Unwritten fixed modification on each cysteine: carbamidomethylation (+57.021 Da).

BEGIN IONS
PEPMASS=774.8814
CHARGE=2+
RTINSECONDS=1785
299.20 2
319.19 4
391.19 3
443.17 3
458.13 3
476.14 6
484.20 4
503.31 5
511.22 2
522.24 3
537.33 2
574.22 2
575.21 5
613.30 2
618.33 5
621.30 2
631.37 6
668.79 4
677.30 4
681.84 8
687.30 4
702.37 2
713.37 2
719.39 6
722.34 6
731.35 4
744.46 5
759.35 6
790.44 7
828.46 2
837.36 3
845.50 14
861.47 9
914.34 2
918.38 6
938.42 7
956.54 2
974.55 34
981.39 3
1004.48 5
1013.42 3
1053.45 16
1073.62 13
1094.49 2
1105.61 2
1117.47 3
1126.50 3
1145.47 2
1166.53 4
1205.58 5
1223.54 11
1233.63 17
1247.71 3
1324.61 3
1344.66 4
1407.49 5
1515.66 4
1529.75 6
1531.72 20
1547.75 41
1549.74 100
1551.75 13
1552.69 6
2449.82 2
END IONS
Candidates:
1) DAECVETLQAIATK | 0.99
Mods: only the fixed ones
Monoisotopic mass: 1547.7501 Da
Share of listed intensity explained: 27%
Bond coverage: 10 of 13
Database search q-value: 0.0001
From protein: Major facilitator superfamily (MFS) profile domain-containing protein (PDIGIT_LOCUS10033, A0A9W4UKY2)
Measured neutral mass: 1547.748 Da
Fragment annotation: y3 319.19, b4-H2O 458.13, b4 476.14, y5 503.31, b5 575.21, y6 631.37, y12++ 681.84, y7 744.46, y8 845.50, b8 918.38, y9-H2O 956.54, y9 974.55, y10 1073.62, b10 1117.47, y11 1233.63, y12-H2O 1344.66
Probable second peptide in the scan: VGGLGLDTDTVMSER, charge 2, m/z 775.37; its peaks: y5 621.30, y6 722.34, y8 938.42, y9 1053.45, y10 1166.53, y11 1223.54

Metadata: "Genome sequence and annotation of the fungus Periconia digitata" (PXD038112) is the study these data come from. Origin (species): Periconia digitata. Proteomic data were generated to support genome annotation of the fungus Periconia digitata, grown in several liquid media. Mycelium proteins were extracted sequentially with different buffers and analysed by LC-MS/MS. Conditions of this sample: strain: Y3 (CNCM I-4278); material: mycelium. The sample was digested using trypsin. Acquired on timsTOF Pro.